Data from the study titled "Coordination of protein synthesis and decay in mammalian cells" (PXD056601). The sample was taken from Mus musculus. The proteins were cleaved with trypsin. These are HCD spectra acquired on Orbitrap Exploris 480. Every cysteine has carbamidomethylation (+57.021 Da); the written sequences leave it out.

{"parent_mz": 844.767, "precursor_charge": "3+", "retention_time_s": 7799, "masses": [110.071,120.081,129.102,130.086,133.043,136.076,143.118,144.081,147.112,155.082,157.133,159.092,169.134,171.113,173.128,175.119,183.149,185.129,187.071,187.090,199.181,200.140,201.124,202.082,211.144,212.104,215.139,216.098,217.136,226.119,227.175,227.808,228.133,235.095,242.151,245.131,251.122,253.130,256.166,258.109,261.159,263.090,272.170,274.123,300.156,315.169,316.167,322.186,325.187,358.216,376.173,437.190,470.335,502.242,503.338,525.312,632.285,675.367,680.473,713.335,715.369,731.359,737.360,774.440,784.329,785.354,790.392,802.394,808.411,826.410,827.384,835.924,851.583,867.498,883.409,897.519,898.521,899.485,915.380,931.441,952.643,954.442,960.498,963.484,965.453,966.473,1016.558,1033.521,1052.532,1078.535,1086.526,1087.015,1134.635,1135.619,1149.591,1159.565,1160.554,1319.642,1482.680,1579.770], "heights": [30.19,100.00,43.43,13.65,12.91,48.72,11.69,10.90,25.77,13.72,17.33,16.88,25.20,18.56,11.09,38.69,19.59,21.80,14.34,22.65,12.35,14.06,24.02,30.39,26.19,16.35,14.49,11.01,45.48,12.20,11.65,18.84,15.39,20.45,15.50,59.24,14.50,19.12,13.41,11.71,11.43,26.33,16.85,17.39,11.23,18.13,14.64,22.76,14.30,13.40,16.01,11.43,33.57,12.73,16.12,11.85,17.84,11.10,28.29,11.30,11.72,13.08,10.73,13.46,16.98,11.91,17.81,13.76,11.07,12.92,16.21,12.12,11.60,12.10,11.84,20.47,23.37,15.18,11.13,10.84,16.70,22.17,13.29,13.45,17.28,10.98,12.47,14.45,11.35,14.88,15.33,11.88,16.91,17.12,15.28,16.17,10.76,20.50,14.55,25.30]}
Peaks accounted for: 120.081 -> immonium F; 245.131 -> b2; 136.076 -> immonium Y; 217.136 -> a2; 110.071 -> immonium H; 1579.770 -> y13; 253.130 -> y2; 632.285 -> y5; 790.392 -> y13^2; 965.453 -> y8; 159.092 -> immonium W; 212.104 -> int(GGP); 1149.591 -> y10; 1078.535 -> y9; 316.167 -> int(MLA); 325.187 -> int(GGPL); 802.394 -> y7; 256.166 -> int(LAA); 358.216 -> b3; 731.359 -> y6; 502.242 -> int(PFWA); 785.354 -> y7-17; 1052.532 -> y19^2
Assignment: LMLAAGGPLEPFWALYAVHNQPH
Confidence: almost certain
Modified residues: none
Molecular formula: C120H174N30O29S
Calculated monoisotopic mass: 2531.2784 Da
Matched intensity: 30%
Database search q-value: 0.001
Measured neutral mass: 2531.279 Da
Specificity: one end was not made by the enzyme